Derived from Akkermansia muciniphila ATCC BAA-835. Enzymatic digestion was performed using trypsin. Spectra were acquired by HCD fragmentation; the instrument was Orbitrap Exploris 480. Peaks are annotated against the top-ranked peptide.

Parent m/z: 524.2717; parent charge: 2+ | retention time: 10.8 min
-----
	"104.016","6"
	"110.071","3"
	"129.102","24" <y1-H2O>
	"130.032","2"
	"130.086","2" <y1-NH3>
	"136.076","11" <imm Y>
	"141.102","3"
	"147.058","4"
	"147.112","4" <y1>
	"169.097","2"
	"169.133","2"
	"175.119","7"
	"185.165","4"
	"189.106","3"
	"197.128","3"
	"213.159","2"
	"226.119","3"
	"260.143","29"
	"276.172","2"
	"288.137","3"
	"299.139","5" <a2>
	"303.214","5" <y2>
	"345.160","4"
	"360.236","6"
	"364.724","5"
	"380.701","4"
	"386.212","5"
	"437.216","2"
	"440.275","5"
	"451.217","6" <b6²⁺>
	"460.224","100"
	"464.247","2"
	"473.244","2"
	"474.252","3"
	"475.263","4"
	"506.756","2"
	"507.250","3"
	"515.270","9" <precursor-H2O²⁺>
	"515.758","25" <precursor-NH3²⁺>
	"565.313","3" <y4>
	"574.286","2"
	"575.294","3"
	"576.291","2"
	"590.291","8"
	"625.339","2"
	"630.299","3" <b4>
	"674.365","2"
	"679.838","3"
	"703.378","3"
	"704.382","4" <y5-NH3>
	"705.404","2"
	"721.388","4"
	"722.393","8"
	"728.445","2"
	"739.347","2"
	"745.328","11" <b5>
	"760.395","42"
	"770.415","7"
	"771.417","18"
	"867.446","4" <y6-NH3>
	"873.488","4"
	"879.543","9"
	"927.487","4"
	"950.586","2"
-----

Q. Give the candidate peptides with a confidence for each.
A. YYRFDRK
Chance of being right: 98%